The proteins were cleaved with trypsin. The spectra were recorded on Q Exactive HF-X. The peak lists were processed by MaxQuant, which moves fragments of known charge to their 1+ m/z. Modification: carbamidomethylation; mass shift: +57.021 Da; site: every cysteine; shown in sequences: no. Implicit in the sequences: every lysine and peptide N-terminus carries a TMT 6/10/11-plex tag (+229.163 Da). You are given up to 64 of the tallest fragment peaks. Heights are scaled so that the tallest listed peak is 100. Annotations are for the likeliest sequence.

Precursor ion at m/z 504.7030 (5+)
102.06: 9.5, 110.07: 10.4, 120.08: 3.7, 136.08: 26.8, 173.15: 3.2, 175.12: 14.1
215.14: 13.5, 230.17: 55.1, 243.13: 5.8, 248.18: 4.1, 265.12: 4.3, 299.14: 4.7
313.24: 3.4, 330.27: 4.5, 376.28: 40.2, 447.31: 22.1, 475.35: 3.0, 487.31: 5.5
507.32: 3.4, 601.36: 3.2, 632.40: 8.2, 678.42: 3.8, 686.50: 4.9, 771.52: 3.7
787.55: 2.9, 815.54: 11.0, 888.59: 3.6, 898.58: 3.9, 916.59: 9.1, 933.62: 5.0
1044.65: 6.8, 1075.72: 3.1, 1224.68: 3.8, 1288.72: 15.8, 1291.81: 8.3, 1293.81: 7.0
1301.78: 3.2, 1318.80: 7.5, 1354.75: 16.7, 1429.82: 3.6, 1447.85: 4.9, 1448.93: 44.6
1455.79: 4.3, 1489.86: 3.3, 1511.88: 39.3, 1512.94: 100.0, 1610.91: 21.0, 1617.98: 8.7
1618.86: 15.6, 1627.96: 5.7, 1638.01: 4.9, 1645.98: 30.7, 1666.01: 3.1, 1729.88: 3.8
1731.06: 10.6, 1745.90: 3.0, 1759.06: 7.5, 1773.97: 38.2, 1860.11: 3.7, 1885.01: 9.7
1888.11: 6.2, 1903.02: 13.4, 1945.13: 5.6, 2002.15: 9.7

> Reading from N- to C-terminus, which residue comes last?
Lysine, symbol K.

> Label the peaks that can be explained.
* 376.28 = y1
* 447.31 = y2
* 632.40 = y5
* 686.50 = b2
* 815.54 = b3
* 916.59 = b4
* 1044.65 = b5
* 1288.72 = b7
* 1645.98 = b8
* 1759.06 = b9
* 1888.11 = b10
* 1945.13 = b11
* 2002.15 = b12
* 898.58 = b4-H2O
* 1627.96 = b8-H2O
* 787.55 = a3
* 888.59 = a4
* 1617.98 = a8
* 1731.06 = a9
* 1860.11 = a10
* 102.06 = immonium E
* 230.17 = tag ion

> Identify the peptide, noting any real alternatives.
VKETQEDKLEGGAAK
Confidence: 0.99

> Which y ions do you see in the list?
y1, y2 and y5.